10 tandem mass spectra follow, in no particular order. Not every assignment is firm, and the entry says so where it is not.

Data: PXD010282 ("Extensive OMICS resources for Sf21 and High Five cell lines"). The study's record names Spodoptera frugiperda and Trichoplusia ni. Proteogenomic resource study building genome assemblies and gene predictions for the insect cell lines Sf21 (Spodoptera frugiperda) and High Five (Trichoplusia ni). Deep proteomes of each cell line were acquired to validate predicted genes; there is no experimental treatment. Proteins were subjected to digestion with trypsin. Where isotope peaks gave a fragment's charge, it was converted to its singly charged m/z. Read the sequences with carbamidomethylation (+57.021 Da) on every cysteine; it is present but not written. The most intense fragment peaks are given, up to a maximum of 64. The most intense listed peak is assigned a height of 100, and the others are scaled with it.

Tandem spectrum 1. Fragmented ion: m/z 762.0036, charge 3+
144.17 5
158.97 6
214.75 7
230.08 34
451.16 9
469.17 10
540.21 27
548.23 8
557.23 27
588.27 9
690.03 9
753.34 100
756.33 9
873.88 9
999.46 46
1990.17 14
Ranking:
1) DNAGGAAQAGDNAATPPINTDDLD (60%)
2) anything else (40%)
Fragment annotation:
230.08: b2
469.17: b6-NH3
540.21: b7-NH3
557.23: b7
756.33: b9
999.46: y9

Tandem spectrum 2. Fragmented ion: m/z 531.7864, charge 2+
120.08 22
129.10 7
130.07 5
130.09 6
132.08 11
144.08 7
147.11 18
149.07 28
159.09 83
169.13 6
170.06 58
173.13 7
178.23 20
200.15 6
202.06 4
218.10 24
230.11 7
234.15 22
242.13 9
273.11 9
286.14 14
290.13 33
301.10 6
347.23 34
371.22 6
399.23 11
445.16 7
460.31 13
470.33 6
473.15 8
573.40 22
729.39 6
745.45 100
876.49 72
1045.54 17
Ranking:
1) WMGDLILSK (99%)
Fragment annotation:
129.10: y1-H2O
130.09: y1-NH3
147.11: y1
159.09: immonium W
234.15: y2
290.13: a2
347.23: y3
399.23: int. GDLI
460.31: y4
573.40: y5
745.45: y7
876.49: y8

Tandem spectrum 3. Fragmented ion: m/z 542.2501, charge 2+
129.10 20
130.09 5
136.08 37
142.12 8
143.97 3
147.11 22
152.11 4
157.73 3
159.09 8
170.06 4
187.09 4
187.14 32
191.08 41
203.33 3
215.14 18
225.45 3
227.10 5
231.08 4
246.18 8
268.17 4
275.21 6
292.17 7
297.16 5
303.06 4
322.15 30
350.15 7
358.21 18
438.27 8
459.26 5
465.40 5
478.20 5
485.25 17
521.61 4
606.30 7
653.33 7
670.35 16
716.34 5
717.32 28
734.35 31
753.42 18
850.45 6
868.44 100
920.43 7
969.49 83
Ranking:
1) YWQM(ox)TPNK (99%)
Fragment annotation:
129.10: y1-H2O
130.09: y1-NH3
136.08: immonium Y
147.11: y1
159.09: immonium W
322.15: a2
350.15: b2
358.21: y3
459.26: y4
478.20: b3
606.30: y5
670.35: y6-CH4SO
716.34: y6-H2O
717.32: y6-NH3
734.35: y6
920.43: y7

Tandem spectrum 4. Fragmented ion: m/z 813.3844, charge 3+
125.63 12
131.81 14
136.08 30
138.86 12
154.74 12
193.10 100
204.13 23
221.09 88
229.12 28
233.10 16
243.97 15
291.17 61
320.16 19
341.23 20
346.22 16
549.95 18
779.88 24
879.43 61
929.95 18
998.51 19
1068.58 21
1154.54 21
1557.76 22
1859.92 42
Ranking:
1) GYVEMTSIDADTSHDIVEAISGK (90%)
Fragment annotation:
136.08: immonium Y
193.10: a2
204.13: y2
221.09: b2
229.12: int. VE
233.10: int. MT
291.17: y3
320.16: b3
879.43: y17^2
929.95: y18^2
1068.58: y10
1557.76: y15

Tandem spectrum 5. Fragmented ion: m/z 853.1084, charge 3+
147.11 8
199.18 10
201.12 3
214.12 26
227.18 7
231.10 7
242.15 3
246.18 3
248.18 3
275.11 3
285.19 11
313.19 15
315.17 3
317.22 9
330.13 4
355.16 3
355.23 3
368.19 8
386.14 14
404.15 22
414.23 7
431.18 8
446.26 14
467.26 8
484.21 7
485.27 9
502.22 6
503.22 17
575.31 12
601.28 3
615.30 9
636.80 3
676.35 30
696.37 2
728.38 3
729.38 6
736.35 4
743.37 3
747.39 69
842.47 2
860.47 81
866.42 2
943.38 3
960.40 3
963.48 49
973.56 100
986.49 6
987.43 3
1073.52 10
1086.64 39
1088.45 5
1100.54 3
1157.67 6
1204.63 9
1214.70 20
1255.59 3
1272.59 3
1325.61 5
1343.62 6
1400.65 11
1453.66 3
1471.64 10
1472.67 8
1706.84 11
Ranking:
1) GGVVTAGNSSGVNDGAGAIILATEEAVK (99%)
Fragment annotation:
147.11: y1
199.18: int. II-CO
201.12: int. VT
214.12: b3
227.18: int. II
231.10: int. TE
242.15: int. GAI
246.18: y2
285.19: a4
313.19: b4
317.22: y3
330.13: int. EEA
355.23: int. GAII
414.23: b5
446.26: y4
467.26: b6-H2O
485.27: b6
575.31: y5
676.35: y6
729.38: y7-H2O
743.37: b9
747.39: y7
842.47: y8-H2O
860.47: y8
973.56: y9
986.49: b12
1086.64: y10
1100.54: b13
1157.67: y11
1214.70: y12
1272.59: b15
1325.61: b16-H2O
1343.62: b16
1400.65: b17
1453.66: b18-H2O

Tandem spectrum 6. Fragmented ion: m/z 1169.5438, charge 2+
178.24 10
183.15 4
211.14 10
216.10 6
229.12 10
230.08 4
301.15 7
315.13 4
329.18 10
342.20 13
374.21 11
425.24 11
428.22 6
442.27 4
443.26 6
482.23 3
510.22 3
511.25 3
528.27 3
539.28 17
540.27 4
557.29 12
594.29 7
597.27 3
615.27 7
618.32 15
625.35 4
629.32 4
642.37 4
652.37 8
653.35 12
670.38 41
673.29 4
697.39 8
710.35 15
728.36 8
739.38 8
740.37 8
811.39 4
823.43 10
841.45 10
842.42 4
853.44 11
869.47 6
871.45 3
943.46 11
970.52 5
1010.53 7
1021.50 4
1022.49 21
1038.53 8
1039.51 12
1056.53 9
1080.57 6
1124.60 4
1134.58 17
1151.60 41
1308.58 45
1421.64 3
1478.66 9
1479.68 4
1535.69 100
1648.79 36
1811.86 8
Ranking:
1) DNSPLYIGGIGNDTSTDNELSR (90%)
Fragment annotation:
230.08: b2
374.21: int. PLY
510.22: b5-NH3
618.32: y5
673.29: b6-NH3
1022.49: y9
1308.58: y12
1421.64: y13
1478.66: y14
1535.69: y15
1648.79: y16
1811.86: y17

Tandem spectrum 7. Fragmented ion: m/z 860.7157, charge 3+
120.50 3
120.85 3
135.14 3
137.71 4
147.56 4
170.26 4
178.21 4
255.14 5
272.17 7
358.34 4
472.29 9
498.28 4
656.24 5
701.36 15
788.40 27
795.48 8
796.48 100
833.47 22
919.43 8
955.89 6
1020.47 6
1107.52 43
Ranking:
1) DHASNMSQSSLESVSTMSGGDSLPR (90%)
Fragment annotation:
255.14: y2-NH3
272.17: y2
472.29: y4
656.24: b6
701.36: y7
788.40: y8
919.43: y9
1020.47: y10
1107.52: y11

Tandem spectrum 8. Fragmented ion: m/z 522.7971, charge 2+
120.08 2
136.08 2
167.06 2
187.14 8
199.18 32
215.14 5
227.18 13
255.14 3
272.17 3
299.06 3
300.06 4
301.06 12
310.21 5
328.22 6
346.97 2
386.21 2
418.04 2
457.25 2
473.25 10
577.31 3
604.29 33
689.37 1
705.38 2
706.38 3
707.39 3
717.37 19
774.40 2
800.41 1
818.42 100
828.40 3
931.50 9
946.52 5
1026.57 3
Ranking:
1) IITIMSNPR (99%)
Fragment annotation:
187.14: int. IT-CO
199.18: a2
215.14: int. IT
227.18: b2
255.14: y2-NH3
272.17: y2
310.21: b3-H2O
328.22: b3
386.21: y3
457.25: y8-H2O^2
473.25: y4
604.29: y5
717.37: y6
800.41: y7-H2O
818.42: y7
931.50: y8

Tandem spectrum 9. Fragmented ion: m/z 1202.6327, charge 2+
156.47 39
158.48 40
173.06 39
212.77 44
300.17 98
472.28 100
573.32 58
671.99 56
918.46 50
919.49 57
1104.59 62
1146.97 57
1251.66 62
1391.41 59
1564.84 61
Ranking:
1) IWISNGGIAEIMTVFAQTPVEK (60%)
2) anything else (40%)
Fragment annotation:
300.17: b2
472.28: y4
573.32: y5
919.49: y8

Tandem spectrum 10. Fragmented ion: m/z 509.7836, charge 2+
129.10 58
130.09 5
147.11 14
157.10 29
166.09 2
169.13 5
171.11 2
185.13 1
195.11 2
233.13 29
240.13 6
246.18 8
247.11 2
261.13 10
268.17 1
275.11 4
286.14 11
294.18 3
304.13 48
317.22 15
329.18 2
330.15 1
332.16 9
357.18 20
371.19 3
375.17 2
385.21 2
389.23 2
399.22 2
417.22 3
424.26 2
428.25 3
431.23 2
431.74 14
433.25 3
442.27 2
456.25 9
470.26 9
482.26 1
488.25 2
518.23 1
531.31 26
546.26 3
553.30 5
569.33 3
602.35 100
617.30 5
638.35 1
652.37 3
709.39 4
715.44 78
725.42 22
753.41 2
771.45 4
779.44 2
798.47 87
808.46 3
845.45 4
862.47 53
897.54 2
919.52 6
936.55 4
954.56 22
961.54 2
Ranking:
1) GVM(ox)LAVDAVK (50%)
2) GVM(ox)IAVDAVK (50%)
I/L variants: identical fragment masses.
Fragment annotation, taking the likeliest candidate:
129.10: a2
130.09: y1-NH3
147.11: y1
157.10: b2
171.11: int. AV
185.13: int. LA
233.13: int. M(ox)L-CO
240.13: b3-CH4SO
246.18: y2
247.11: int. VM(ox)
261.13: int. M(ox)L
286.14: int. AVD
304.13: b3
317.22: y3
332.16: int. M(ox)LA
357.18: int. AVDA
385.21: int. VDAV
399.22: int. LAVD
417.22: b4
424.26: b5-CH4SO
431.23: int. VM(ox)LA
431.74: y8^2
488.25: b5
531.31: y5
602.35: y6
638.35: b7-CH4SO
709.39: b8-CH4SO
715.44: y7
798.47: y8-CH4SO
808.46: b9-CH4SO
845.45: y8-NH3
862.47: y8
897.54: y9-CH4SO
961.54: y9